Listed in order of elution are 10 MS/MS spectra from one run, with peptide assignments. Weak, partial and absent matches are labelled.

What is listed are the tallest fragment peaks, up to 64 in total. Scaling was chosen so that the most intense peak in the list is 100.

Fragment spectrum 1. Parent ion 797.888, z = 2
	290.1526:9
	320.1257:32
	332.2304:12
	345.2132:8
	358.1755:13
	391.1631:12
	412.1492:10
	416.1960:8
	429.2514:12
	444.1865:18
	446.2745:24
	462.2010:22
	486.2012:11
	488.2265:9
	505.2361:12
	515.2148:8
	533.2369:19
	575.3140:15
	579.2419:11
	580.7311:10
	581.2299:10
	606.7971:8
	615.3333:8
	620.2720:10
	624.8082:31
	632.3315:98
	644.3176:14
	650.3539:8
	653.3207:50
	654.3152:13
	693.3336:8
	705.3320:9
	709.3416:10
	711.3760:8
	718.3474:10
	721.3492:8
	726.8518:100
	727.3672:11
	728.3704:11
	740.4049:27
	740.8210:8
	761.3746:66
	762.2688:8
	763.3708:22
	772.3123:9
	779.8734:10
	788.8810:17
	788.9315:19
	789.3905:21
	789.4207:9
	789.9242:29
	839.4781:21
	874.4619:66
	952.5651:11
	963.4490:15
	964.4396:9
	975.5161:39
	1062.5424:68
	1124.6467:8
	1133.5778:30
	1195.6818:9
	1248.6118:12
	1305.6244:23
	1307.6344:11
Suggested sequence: AAFGDASTLEGENK[+57.0215]K
Match probability: 0.70
Could also be: AAFGDASTLEGENKK[+57.0215], probability 0.05
These differ only in where the modification sits.
Matched peaks (top candidate): y2 = 332.2304 | y3 = 446.2745 | y4 = 575.3140 | y5 = 632.3315 | y6 = 761.3746 | y7 = 874.4619 | y8 = 975.5161 | y9 = 1062.5424 | y10 = 1133.5778 | y11 = 1248.6118 | y11++ = 624.8082 | y12 = 1305.6244 | y12++ = 653.3207 | y13++ = 726.8518 | b3 = 290.1526 | b5 = 462.2010 | b6 = 533.2369 | b7 = 620.2720 | b10 = 963.4490 | y3-NH3 = 429.2514 | y12-H2O++ = 644.3176 | y13-NH3++ = 718.3474 | b5-H2O = 444.1865 | p-H2O++ = 788.8810 | p-NH3++ = 789.3905 | int(FGD) = 320.1257 | int(AFGD) = 391.1631

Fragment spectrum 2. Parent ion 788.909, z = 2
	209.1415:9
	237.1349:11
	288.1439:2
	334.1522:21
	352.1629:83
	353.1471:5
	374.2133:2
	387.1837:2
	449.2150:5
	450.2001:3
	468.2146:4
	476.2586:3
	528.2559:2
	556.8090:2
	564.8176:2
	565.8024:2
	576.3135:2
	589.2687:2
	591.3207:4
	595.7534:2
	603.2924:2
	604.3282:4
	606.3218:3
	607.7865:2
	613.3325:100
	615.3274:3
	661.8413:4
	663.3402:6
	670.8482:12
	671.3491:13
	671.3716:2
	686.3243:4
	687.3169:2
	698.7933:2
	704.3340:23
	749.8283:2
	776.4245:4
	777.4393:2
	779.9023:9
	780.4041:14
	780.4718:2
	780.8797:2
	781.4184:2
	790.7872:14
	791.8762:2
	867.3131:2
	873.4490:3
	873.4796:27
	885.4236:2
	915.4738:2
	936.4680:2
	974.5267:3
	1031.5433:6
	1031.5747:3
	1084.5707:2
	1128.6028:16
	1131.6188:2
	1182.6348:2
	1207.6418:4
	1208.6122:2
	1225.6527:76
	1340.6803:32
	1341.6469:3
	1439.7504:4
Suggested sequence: HVDPPGTPLSTT[+27.9949]QAK
Match probability: 0.40
Could also be: HVDPPGTPLST[+27.9949]TQAK, probability 0.35; HVDPPGTPLS[+27.9949]TTQAK, probability 0.10
These differ only in where the modification sits.
Matched peaks (top candidate): y5 = 576.3135 | y6 = 663.3402 | y7 = 776.4245 | y8 = 873.4796 | y9 = 974.5267 | y10 = 1031.5433 | y11 = 1128.6028 | y12 = 1225.6527 | y12++ = 613.3325 | y13 = 1340.6803 | y13++ = 670.8482 | y14 = 1439.7504 | b2 = 237.1349 | b3 = 352.1629 | b4 = 449.2150 | b6 = 603.2924 | b7 = 704.3340 | y12-H2O = 1207.6418 | y12-NH3 = 1208.6122 | y12-H2O++ = 604.3282 | y13-H2O++ = 661.8413 | b3-H2O = 334.1522 | b5-H2O = 528.2559 | b7-H2O = 686.3243 | b11-H2O = 1084.5707 | b13-H2O = 1341.6469 | a2 = 209.1415 | p-H2O++ = 779.9023 | p-NH3++ = 780.4041 | y13++ iso1 = 671.3491

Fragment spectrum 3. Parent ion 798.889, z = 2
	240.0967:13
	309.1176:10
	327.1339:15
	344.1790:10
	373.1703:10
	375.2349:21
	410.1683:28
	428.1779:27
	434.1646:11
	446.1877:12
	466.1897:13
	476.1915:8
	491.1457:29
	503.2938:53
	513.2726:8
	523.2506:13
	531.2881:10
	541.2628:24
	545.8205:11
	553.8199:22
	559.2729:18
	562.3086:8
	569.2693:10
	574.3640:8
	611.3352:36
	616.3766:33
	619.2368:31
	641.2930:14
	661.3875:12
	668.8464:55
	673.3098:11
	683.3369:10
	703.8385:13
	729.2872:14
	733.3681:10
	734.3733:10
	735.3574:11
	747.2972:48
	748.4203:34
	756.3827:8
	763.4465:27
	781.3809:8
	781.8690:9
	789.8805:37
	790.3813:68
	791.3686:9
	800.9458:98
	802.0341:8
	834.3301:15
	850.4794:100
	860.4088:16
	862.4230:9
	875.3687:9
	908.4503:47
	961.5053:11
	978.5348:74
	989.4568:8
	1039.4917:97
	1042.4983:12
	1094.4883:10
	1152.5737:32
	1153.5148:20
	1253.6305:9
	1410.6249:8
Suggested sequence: unidentified

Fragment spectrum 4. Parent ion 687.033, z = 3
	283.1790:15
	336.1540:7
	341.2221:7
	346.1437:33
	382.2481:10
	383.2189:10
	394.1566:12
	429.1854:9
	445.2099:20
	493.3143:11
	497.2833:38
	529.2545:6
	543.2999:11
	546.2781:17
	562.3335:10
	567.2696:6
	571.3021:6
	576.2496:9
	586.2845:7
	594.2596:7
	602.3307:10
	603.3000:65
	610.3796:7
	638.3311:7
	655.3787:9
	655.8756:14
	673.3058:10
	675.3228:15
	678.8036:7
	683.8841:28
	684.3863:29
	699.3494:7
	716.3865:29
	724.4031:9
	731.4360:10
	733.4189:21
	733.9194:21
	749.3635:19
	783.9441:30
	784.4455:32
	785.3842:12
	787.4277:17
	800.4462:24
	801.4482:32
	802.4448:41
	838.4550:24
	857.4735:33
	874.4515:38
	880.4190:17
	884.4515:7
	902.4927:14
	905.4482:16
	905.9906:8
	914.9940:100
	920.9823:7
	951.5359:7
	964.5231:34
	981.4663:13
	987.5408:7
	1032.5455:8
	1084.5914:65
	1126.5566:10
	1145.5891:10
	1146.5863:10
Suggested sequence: ATVDFSAGPKPISALGYHAR as its M+1 isotope
Match probability: 0.99
PTMs: none; Stretches of unproven order: A1-A7, P9-K10, H18-R20
Matched peaks: y3 = 383.2189 | y4 = 546.2781 | y5 = 603.3000 | y6 = 716.3865 | y7 = 787.4277 | y8 = 874.4515 | y9 = 987.5408 | y10 = 1084.5914 | y12++ = 655.3787 | y13++ = 683.8841 | y4-NH3 = 529.2545 | y5-NH3 = 586.2845 | y6-NH3 = 699.3494 | int(GPK) = 283.1790 | y12++ iso1 = 655.8756 | y13++ iso1 = 684.3863

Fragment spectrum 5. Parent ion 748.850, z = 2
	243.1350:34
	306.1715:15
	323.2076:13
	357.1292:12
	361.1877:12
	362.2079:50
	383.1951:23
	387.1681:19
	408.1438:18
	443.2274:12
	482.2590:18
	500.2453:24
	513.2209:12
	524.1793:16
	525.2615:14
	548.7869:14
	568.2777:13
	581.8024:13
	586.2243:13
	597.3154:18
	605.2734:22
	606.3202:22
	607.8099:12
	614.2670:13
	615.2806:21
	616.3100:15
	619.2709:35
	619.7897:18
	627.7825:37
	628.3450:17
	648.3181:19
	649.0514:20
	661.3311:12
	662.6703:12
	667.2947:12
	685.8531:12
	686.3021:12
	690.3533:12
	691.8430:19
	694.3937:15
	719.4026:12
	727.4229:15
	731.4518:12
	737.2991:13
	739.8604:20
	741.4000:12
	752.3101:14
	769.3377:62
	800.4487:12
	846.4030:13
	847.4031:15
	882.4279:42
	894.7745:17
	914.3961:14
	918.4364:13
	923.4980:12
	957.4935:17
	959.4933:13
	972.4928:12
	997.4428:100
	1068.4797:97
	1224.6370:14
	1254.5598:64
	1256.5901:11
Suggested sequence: IEWADIDEYTNK
Match probability: 0.99
PTMs: none; Stretches of unproven order: I1-E2, D7-E8, T10-K12
Matched peaks: y3 = 362.2079 | y4 = 525.2615 | y6 = 769.3377 | y7 = 882.4279 | y8 = 997.4428 | y9 = 1068.4797 | y10 = 1254.5598 | y10++ = 627.7825 | b2 = 243.1350 | b4 = 500.2453 | b5 = 615.2806 | y6-NH3 = 752.3101 | y10-NH3++ = 619.2709 | int(EWA) = 387.1681

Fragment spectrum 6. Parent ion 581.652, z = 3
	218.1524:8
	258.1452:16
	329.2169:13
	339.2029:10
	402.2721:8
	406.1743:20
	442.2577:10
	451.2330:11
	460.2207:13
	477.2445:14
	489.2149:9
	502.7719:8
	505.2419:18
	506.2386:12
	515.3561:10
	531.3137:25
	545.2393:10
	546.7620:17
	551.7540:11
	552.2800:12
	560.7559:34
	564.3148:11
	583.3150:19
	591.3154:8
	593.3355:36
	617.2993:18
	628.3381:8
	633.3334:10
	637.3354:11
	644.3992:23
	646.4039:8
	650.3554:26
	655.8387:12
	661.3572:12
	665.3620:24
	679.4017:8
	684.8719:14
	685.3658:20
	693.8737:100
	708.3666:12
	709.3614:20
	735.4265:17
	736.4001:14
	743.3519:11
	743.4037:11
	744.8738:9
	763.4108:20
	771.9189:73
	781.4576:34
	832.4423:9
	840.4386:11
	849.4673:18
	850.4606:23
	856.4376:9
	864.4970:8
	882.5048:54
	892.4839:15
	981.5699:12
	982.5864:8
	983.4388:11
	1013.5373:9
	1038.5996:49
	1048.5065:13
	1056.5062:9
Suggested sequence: no reliable match

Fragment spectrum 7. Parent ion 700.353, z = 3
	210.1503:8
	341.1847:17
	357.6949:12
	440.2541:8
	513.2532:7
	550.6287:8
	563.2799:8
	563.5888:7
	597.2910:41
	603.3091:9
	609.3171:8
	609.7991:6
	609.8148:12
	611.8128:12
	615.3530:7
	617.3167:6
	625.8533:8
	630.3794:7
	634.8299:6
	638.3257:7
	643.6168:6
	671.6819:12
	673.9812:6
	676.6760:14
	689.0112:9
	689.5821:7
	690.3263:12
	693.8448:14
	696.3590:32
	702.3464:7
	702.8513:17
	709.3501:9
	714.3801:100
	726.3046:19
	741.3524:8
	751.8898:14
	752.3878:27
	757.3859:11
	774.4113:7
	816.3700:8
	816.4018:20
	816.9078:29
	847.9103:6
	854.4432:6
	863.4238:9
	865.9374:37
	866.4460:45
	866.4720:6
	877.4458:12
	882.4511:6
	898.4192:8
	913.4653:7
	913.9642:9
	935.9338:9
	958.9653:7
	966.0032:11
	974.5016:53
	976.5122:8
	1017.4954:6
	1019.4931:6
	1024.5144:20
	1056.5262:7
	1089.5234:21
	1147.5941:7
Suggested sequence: AD[-18.0106]TVVEVWKDPYPEELAR
Match probability: 0.65
Could also be: ADT[-18.0106]VVEVWKDPYPEELAR, probability 0.20
These differ only in where the modification sits.
Matched peaks (top candidate): y6 = 714.3801 | y6++ = 357.6949 | y7 = 877.4458 | y8 = 974.5016 | y9 = 1089.5234 | y10++ = 609.3171 | y11++ = 702.3464 | y12++ = 751.8898 | y13++ = 816.4018 | y14++ = 865.9374 | y16++ = 966.0032 | y17+++ = 676.6760 | b6 = 597.2910 | b7 = 696.3590 | b8 = 882.4511 | b10++ = 563.2799 | b11++ = 611.8128 | y11-NH3++ = 693.8448 | a8 = 854.4432 | int(KDP) = 341.1847 | y13++ iso1 = 816.9078 | y14++ iso1 = 866.4460

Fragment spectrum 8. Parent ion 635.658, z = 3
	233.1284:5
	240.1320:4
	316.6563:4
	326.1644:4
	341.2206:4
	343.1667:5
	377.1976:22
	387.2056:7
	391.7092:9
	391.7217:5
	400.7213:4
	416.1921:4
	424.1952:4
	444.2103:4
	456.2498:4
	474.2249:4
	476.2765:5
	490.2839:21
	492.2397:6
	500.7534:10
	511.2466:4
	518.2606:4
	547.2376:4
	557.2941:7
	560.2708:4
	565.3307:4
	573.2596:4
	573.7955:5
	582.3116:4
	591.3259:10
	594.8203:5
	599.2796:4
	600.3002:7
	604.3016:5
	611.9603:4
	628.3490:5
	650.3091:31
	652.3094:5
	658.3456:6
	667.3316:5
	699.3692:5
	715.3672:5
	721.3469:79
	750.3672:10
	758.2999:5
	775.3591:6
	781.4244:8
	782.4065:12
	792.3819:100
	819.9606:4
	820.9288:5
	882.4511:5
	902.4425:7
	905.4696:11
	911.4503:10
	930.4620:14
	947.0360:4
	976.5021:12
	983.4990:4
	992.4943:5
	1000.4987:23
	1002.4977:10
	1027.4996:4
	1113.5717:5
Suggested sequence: VN[+0.9840]QIGSVTEAIAAC[+57.0215]IMAR
Match probability: 0.75
Could also be: VNQ[+0.9840]IGSVTEAIAAC[+57.0215]IMAR, probability 0.25
These differ only in where the modification sits.
Matched peaks (top candidate): y3 = 377.1976 | y4 = 490.2839 | y5 = 650.3091 | y6 = 721.3469 | y7 = 792.3819 | y8 = 905.4696 | y9 = 976.5021 | b3 = 343.1667 | b4 = 456.2498 | b6 = 600.3002 | b7 = 699.3692 | b10 = 1000.4987 | b11 = 1113.5717 | y7-NH3 = 775.3591 | b8-H2O = 782.4065 | b9-H2O = 911.4503

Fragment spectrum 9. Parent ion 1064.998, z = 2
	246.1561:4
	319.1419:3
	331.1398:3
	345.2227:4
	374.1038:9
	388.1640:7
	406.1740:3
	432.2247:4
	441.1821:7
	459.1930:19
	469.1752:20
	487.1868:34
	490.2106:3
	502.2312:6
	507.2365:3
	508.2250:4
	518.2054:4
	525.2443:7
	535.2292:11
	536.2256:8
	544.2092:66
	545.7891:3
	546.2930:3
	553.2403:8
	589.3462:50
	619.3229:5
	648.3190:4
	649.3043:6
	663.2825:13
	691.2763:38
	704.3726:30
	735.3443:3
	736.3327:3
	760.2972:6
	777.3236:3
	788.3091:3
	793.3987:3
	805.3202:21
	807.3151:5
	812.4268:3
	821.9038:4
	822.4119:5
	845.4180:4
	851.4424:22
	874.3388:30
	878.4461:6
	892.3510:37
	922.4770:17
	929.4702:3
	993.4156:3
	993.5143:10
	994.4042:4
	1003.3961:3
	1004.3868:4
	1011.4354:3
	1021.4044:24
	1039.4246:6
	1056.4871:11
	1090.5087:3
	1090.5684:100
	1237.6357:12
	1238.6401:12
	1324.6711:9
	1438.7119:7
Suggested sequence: C[+39.9949]ETIGFNSFPAAFDPFVAR
Match probability: 0.70
Matched peaks: y2 = 246.1561 | y3 = 345.2227 | y5 = 589.3462 | y6 = 704.3726 | y7 = 851.4424 | y8 = 922.4770 | y9 = 993.5143 | y10 = 1090.5684 | y10++ = 545.7891 | y11 = 1237.6357 | y11++ = 619.3229 | y12 = 1324.6711 | y13 = 1438.7119 | y14++ = 793.3987 | y15++ = 821.9038 | y16++ = 878.4461 | b3 = 374.1038 | b4 = 487.1868 | b5 = 544.2092 | b6 = 691.2763 | b7 = 805.3202 | b8 = 892.3510 | b9 = 1039.4246 | b4-H2O = 469.1752 | b8-H2O = 874.3388 | b9-H2O = 1021.4044 | a4 = 459.1930 | a6 = 663.2825 | a7 = 777.3236 | p-NH3++ = 1056.4871 | int(GFN) = 319.1419 | int(GFNS) = 406.1740 | int(IGFN) = 432.2247 | int(PAAFD) = 502.2312 | y10++ iso1 = 546.2930 | y15++ iso1 = 822.4119 | y11 iso1 = 1238.6401

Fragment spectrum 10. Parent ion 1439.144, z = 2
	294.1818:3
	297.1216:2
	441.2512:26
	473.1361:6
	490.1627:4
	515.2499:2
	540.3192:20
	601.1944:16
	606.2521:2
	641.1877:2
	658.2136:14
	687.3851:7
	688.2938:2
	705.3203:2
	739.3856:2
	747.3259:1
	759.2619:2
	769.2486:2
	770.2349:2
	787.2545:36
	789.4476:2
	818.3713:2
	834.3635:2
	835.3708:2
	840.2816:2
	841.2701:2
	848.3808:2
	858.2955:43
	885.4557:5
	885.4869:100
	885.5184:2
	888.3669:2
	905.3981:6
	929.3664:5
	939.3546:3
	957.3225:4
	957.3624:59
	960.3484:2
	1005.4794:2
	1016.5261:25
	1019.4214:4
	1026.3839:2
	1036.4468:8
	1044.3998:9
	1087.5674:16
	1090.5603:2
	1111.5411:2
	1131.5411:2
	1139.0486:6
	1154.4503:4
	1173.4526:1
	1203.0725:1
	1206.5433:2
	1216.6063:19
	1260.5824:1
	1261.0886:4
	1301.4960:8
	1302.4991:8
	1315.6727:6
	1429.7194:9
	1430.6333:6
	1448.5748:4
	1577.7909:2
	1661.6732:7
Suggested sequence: C[+39.9949]DVDQGEAVSQEFNVEAMPTFVFFK
Match probability: 0.70
Matched peaks: y2 = 294.1818 | y3 = 441.2512 | y4 = 540.3192 | y5 = 687.3851 | y7 = 885.4869 | y8 = 1016.5261 | y9 = 1087.5674 | y10 = 1216.6063 | y11 = 1315.6727 | y12 = 1429.7194 | y20++ = 1139.0486 | y21++ = 1203.0725 | y22++ = 1260.5824 | b4 = 473.1361 | b5 = 601.1944 | b6 = 658.2136 | b7 = 787.2545 | b8 = 858.2955 | b9 = 957.3624 | b10 = 1044.3998 | b12 = 1301.4960 | b13 = 1448.5748 | b15 = 1661.6732 | b6-NH3 = 641.1877 | b7-H2O = 769.2486 | b7-NH3 = 770.2349 | b8-H2O = 840.2816 | b8-NH3 = 841.2701 | b9-H2O = 939.3546 | b10-H2O = 1026.3839 | b11-H2O = 1154.4503 | a7 = 759.2619 | a9 = 929.3664 | p-NH3++ = 1430.6333 | int(PTFVFF) = 739.3856 | y22++ iso1 = 1261.0886 | b12 iso1 = 1302.4991

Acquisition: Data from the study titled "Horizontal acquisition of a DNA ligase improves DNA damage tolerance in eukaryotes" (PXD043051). This one is from Adineta vaga. The protease used was trypsin. Data acquired on timsTOF Pro.